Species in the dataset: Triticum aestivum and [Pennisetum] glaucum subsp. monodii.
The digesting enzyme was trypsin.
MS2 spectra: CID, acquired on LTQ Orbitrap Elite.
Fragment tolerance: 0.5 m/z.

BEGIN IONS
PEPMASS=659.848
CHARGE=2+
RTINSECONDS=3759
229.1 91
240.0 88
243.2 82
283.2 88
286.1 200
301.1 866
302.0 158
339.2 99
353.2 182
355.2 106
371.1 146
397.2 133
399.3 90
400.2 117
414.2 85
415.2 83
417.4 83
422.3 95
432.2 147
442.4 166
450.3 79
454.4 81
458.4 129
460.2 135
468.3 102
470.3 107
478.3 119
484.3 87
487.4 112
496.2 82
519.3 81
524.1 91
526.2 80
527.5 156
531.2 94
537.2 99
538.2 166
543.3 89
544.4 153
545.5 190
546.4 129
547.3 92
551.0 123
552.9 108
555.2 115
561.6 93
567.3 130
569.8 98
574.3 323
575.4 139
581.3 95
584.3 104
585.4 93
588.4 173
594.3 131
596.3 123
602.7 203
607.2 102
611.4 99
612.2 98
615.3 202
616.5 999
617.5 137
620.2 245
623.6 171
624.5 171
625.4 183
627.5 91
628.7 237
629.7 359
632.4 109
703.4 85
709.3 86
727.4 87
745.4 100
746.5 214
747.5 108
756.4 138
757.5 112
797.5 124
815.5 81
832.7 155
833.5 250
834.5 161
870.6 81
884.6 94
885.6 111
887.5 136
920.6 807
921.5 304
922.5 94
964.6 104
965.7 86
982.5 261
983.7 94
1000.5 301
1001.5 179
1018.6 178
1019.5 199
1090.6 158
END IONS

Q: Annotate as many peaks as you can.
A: 229.1: b2; 283.2: y3-18; 301.1: y3; 399.3: b4; 400.2: y4; 468.3: b5-18; 470.3: y5-17; 487.4: y5; 574.3: y6; 575.4: y6 isotope; 727.4: b8-18; 745.4: b8; 746.5: y8; 747.5: y8 isotope; 833.5: y9; 834.5: y9 isotope; 920.6: y10; 921.5: y10 isotope; 1000.5: b11-18; 1001.5: b11-18 isotope; 1018.6: b11; 1090.6: y12

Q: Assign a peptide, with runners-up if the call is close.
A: LDGLSSTASSVPGK (confident)

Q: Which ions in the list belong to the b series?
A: b2, b4, b8 and b11.

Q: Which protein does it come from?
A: Peroxidase (CAMPLR22A2D_LOCUS2567, A0A9R1ESJ2, Triticum aestivum), residues 150 to 163 (not unique: other genes encoding it, 2).

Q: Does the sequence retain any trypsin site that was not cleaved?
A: No.